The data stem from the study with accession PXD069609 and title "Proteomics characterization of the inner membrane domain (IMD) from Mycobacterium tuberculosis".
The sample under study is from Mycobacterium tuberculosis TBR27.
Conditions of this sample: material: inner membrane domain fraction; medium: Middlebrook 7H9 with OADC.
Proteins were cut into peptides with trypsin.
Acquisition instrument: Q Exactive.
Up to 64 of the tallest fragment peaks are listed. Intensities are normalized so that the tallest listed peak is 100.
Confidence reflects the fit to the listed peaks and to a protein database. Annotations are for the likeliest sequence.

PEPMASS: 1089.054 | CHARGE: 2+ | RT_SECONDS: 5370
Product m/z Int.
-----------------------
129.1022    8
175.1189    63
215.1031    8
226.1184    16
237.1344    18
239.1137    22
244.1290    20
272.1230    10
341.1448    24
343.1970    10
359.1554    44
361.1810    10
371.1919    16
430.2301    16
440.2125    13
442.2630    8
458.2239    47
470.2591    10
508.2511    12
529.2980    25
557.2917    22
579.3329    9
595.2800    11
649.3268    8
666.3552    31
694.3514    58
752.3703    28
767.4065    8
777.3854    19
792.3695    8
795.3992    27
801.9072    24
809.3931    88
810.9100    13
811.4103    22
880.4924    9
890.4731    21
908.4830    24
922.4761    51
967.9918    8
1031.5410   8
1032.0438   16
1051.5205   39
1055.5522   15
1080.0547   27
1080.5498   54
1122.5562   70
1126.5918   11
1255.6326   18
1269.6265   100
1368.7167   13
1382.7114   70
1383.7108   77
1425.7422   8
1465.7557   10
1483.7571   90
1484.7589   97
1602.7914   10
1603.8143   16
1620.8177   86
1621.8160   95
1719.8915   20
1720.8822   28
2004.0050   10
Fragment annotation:
175.1189 y1
215.1031 int. DV
226.1184 b2-H2O
237.1344 int. VH
239.1137 int. HT
244.1290 b2
341.1448 b3-H2O
343.1970 int. KDV
359.1554 b3
361.1810 y3
371.1919 int. AEIG
430.2301 a4
440.2125 b4-H2O
442.2630 int. KDVV
458.2239 b4
508.2511 y4
529.2980 a5
557.2917 b5
666.3552 a6
694.3514 b6
752.3703 y6
767.4065 a7
777.3854 b7-H2O
792.3695 y7-NH3
795.3992 b7
801.9072 y14-H2O(2+)
809.3931 y7
810.9100 y14(2+)
811.4103 y14(2+) iso1
880.4924 a8
890.4731 b8-H2O
908.4830 b8
922.4761 y8
1031.5410 y18(2+)
1032.0438 y18(2+) iso1
1051.5205 y9
1055.5522 b9
1080.0547 parent-H2O(2+)
1080.5498 parent-NH3(2+)
1122.5562 y10
1126.5918 b10
1255.6326 b11
1269.6265 y11
1368.7167 b12
1382.7114 y12
1383.7108 y12 iso1
1425.7422 b13
1465.7557 y13-H2O
1483.7571 y13
1484.7589 y13 iso1
1602.7914 y14-H2O
1603.8143 y14-H2O iso1
1620.8177 y14
1621.8160 y14 iso1
1719.8915 y15
1720.8822 y15 iso1
Sequence: DKDVVHTLFAEIGPFFADR (99%)
Modified residues: none; Monoisotopic mass: 2176.0953 Da; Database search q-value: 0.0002; Protein: Large ribosomal subunit protein bL17 (rplQ, P9WHD3); Residues: 72-90; Taxon: Mycobacterium tuberculosis; Neutral mass: 2176.093 Da; Order not shown by the fragments: P14-F15, A17-D18